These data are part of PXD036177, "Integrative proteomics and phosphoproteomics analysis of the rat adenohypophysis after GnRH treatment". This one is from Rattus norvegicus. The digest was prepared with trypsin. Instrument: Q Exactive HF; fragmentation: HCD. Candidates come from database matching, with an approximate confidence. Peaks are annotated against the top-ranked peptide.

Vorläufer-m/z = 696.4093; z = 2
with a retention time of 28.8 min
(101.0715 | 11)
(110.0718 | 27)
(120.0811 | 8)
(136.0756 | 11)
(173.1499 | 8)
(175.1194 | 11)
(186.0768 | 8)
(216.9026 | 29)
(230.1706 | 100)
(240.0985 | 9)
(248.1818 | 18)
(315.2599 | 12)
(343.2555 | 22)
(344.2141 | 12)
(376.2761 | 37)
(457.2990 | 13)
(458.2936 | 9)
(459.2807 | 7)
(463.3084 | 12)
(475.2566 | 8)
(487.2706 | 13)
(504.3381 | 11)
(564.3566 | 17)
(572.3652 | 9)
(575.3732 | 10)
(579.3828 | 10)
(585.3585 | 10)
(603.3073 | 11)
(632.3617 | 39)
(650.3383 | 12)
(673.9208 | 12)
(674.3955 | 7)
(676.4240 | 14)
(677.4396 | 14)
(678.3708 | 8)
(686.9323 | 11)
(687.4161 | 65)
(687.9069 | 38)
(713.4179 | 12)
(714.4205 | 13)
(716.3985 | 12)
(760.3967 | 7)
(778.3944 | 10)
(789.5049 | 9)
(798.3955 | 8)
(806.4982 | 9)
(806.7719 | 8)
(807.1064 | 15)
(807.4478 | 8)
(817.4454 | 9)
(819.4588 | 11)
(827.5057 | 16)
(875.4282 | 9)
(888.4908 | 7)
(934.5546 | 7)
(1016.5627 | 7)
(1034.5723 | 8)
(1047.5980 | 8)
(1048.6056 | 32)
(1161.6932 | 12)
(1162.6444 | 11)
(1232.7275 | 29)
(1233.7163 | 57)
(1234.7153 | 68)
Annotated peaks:
m/z 101.07: immonium Q
m/z 230.17: intact tag
m/z 344.21: b1
m/z 376.28: y1
m/z 459.28: y7 2+
m/z 475.26: b2
m/z 504.34: y3
m/z 575.37: y4
m/z 603.31: b3
m/z 676.42: y5
m/z 687.91: precursor-NH3 2+
m/z 716.40: b4
m/z 789.50: y6
m/z 817.45: b5
m/z 888.49: b6
m/z 1048.61: y8
Likeliest peptide: [+229.1629]-NMQLTAGAK[+229.1629]
Assignment confidence: 0.99
Not ruled out: nothing close
PTMs: a TMT 6/10/11-plex tag on the N-terminus and a TMT 6/10/11-plex tag on K9 | Molecular formula: C54[13C]8H108N14[15N]2O17S | Calculated monoisotopic mass: 1390.8008 Da | Precursor error: +2.3 ppm | Matched intensity: 30% | Bonds covered: 7 of 8 | Measured neutral mass: 1390.804 Da | Order not shown by the fragments: G7-A8
Looks chimeric with: [+229.1629]-LNQQLTSK[+229.1629]/2 at m/z 695.43, with b2 457.30, y2 463.31, y3 564.36, b3 585.36, y4 677.44, b4 713.42, y7 1047.60